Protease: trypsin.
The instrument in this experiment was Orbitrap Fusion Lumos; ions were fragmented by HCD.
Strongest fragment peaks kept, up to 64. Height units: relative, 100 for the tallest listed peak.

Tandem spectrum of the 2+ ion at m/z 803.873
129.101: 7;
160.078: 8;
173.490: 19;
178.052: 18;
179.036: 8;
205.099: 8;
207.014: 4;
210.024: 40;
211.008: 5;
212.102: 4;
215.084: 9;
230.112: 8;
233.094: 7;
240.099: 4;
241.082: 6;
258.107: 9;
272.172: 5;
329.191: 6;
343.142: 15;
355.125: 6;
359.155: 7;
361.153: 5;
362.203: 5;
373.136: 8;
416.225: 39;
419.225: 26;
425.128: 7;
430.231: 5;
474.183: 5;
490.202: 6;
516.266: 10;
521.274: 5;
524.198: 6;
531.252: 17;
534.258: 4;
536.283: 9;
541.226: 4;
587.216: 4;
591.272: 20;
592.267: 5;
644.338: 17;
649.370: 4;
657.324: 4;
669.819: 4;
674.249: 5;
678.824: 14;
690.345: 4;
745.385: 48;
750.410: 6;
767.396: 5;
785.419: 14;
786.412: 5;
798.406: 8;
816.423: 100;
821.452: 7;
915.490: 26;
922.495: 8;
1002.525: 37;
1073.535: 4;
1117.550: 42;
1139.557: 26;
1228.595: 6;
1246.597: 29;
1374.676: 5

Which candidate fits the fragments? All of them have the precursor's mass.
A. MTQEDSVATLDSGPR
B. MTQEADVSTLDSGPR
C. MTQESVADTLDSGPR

Option A, MTQEDSVATLDSGPR. Number of matched b and y ions: 14 for A, 12 for B and 12 for C.

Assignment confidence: 0.99
Marked peaks: {"816.423": "y8", "745.385": "y7", "1117.550": "y11", "416.225": "y4", "1002.525": "y10", "1246.597": "y12", "915.490": "y9", "644.338": "y6", "531.252": "y5", "343.142": "b3-H2O", "678.824": "y13-H2O++", "258.107": "int QE", "215.084": "b2-H2O", "205.099": "a2", "373.136": "int QED", "230.112": "int TQ", "798.406": "y8-H2O", "359.155": "int TQE", "233.094": "b2", "355.125": "int QED-H2O", "1228.595": "y12-H2O", "329.191": "y3", "490.202": "b4", "272.172": "y2", "474.183": "int TQED", "674.249": "b6-H2O", "361.153": "b3", "212.102": "int TQ-H2O", "587.216": "b5-H2O", "240.099": "int QE-H2O"}